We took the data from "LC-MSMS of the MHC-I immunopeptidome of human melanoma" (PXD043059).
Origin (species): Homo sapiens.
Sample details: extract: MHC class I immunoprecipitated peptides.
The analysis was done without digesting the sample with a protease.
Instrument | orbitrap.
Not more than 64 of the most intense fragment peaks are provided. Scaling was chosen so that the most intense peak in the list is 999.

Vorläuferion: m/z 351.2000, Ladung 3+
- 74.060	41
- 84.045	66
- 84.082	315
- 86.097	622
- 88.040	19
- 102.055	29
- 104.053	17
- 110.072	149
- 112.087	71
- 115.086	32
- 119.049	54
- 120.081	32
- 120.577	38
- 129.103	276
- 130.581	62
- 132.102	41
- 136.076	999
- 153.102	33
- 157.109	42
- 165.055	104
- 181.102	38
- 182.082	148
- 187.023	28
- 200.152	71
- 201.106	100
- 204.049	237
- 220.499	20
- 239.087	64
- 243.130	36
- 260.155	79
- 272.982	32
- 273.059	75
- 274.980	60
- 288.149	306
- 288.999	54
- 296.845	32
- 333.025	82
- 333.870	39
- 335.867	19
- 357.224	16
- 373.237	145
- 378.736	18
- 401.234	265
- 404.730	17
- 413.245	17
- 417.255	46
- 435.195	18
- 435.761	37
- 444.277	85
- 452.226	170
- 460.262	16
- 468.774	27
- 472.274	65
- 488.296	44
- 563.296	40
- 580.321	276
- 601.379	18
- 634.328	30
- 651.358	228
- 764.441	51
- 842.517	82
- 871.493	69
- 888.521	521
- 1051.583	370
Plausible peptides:
1. RMLAKRGGY | 0.99
PTMs: none
Chemical formula: C45H78N16O11S
Monoisotopic mass: 1050.5757 Da
Mass error: +2.4 ppm
Share of listed intensity explained: 60%
Backbone bonds with an ion: 6 of 8
Measured neutral mass: 1050.578 Da
Residues whose order the peaks leave open: R1-M2
Assigned peaks:
84.082 imm. K-NH3
86.097 imm. L/I
104.053 imm. M
112.087 imm. R-NH3
136.076 imm. Y
182.082 y1+
260.155 a2+
288.149 b2+
373.237 a3+
378.736 b6++
401.234 b3+
435.195 y4-NH3+
435.761 b8++
444.277 a4+
452.226 y4+
472.274 b4+
563.296 y5-NH3+
580.321 y5+
634.328 y6-NH3+
651.358 y6+
764.441 y7+
1051.583 precursor+